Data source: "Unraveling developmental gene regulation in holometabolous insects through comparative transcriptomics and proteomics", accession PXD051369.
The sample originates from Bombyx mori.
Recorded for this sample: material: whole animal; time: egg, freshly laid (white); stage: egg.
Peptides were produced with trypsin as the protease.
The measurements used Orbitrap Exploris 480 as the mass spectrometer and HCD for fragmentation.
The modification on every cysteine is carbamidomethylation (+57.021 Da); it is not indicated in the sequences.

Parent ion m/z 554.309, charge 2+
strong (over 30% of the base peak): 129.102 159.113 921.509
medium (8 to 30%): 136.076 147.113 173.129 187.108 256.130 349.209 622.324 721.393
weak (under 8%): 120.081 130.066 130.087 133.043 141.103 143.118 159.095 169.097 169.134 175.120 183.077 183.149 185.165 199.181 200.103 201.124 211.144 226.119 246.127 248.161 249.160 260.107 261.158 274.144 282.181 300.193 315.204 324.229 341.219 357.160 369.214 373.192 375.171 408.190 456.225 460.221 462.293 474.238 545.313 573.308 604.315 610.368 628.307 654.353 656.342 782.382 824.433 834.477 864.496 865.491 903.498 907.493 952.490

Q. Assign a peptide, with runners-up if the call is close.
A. SVSLVCLTTK
Reliability: very high, 99%

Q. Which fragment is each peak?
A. 147.11 [y1+] | 248.16 [y2+] | 349.21 [y3+] | 462.29 [y4+] | 622.32 [y5+] | 721.39 [y6+] | 834.48 [y7+] | 921.51 [y8+] | 187.11 [b2+] | 129.10 [y1-H2O+] | 130.09 [y1-NH3+] | 604.32 [y5-H2O+] | 903.50 [y8-H2O+] | 169.10 [b2-H2O+] | 256.13 [b3-H2O+] | 369.21 [b4-H2O+] | 159.11 [a2+] | 173.13 [internal SL-CO] | 201.12 [internal SL] | 260.11 [internal VC] | 282.18 [internal VSL-H2O] | 300.19 [internal VSL] | 357.16 [internal CLT-H2O] | 373.19 [internal LVC] | 375.17 [internal CLT] | 460.22 [internal SLVC] | 474.24 [internal VCLT] | 133.04 [immonium C(cam)]

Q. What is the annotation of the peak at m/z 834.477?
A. Ion: y7+. m/z: 834.477. Corresponds to the last 7 residues (LVCLTTK), charge 1+.

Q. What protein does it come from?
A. Immunoglobulin domain-containing protein (A0A8R2C6M8), residues 135 to 144 (shared; other genes: 1).

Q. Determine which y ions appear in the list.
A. y1, y2, y3, y4, y5, y6, y7 and y8.